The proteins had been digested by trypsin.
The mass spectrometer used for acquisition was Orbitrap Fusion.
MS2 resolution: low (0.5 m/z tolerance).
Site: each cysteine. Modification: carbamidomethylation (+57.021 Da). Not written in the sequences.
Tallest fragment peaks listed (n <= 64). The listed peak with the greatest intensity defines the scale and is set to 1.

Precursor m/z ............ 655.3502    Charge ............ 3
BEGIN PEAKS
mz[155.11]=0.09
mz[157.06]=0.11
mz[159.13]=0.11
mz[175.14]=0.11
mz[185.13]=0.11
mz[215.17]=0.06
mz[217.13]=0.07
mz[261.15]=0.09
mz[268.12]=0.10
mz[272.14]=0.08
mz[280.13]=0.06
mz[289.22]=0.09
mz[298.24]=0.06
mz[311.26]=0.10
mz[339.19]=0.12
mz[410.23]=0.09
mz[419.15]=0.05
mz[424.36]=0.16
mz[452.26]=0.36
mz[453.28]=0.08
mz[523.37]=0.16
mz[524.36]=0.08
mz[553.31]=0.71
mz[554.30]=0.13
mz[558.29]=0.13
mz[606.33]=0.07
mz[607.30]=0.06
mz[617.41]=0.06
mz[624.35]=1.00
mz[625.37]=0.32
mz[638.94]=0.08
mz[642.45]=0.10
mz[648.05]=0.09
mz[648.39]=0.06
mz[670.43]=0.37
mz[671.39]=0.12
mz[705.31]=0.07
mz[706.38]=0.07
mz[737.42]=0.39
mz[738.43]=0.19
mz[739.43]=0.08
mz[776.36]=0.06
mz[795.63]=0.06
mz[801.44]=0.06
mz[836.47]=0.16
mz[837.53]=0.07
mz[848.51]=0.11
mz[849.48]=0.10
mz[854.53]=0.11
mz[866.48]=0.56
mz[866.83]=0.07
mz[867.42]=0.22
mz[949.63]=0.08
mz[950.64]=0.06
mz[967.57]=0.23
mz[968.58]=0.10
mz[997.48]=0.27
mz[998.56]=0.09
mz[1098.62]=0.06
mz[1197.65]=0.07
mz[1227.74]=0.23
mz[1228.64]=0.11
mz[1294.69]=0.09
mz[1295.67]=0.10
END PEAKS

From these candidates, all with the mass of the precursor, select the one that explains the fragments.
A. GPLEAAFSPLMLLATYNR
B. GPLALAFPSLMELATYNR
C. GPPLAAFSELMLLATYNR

B
Count the b and y ions that match: 10 for A, 21 for B and 8 for C.

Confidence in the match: firm
Peak annotations: 624.35 y5, 553.31 y4, 866.48 y7, 737.42 y6, 670.43 b7, 452.26 y3, 625.37 y5+i, 997.48 y8, 1227.74 b12, 967.57 b10, 738.43 y6+i, 523.37 b6, 424.36 a5, 836.47 b9-H2O, 554.30 y4+i, 671.39 b7+i, 339.19 b4, 1228.64 b12+i, 175.14 y1, 157.06 y1-H2O, 854.53 b9, 311.26 a4, 968.58 b10+i, 268.12 b3, 642.45 a7, 1294.69 y11, 998.56 y8+i, 648.05 y11(2+), 289.22 y2, 155.11 b2, 272.14 y2-NH3, 949.63 b10-H2O, 638.94 y11-H2O(2+), 453.28 y3+i, 1197.65 y10, 837.53 b9-H2O+i, 606.33 y5-H2O, 706.38 b14(2+), 1098.62 b11